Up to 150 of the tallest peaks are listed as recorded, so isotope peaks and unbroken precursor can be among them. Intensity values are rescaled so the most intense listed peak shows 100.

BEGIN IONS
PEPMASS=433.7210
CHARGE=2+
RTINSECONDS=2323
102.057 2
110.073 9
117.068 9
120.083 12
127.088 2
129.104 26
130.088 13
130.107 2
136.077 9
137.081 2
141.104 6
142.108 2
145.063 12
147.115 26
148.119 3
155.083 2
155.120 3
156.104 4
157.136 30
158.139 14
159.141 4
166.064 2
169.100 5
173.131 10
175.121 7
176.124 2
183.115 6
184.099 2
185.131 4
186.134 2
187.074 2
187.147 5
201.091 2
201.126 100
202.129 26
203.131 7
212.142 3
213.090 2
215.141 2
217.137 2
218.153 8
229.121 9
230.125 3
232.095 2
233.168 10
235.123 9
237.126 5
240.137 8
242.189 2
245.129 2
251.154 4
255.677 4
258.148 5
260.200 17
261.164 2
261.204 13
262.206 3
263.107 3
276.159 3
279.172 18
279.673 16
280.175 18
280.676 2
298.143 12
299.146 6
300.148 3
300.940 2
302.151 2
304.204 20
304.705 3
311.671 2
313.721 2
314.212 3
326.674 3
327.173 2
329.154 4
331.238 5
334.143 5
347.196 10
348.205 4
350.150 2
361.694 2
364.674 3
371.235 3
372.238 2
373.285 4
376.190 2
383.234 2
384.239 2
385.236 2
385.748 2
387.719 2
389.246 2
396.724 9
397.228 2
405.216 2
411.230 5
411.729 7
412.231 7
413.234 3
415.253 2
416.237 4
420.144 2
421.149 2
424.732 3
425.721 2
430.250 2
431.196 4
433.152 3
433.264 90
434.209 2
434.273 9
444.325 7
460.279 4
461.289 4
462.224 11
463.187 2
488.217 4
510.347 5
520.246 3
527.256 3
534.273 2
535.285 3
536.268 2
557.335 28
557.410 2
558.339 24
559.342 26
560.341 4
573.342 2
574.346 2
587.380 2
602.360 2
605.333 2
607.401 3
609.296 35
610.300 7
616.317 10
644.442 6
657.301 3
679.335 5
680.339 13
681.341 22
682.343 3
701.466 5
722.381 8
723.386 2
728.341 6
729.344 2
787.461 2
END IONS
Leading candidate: GSIFDAEK, near certain, 99%
Calculated monoisotopic mass: 865.4181 Da
Precursor mass error: +10.7 ppm
Explained intensity: 18%
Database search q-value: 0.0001
Explained peaks: 147.12 (y1) | 276.16 (y2) | 347.20 (y3) | 462.22 (y4) | 609.30 (y5) | 722.38 (y6) | 361.69 (y6++) | 145.06 (b2) | 258.15 (b3) | 405.22 (b4) | 520.25 (b5) | 129.10 (y1-H2O) | 130.09 (y1-NH3) | 240.14 (b3-H2O) | 117.07 (a2) | 102.06 (E immonium) | 120.08 (F immonium) | 130.11 (y1-H2O 13C) | 148.12 (y1 13C) | 610.30 (y5 13C) | 723.39 (y6 13C)

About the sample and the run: Sample details: material: bacterial cells; medium: meat simulation medium; time: exponential growth phase. Proteolytic enzyme: trypsin. Acquisition: HCD on Q Exactive HF-X.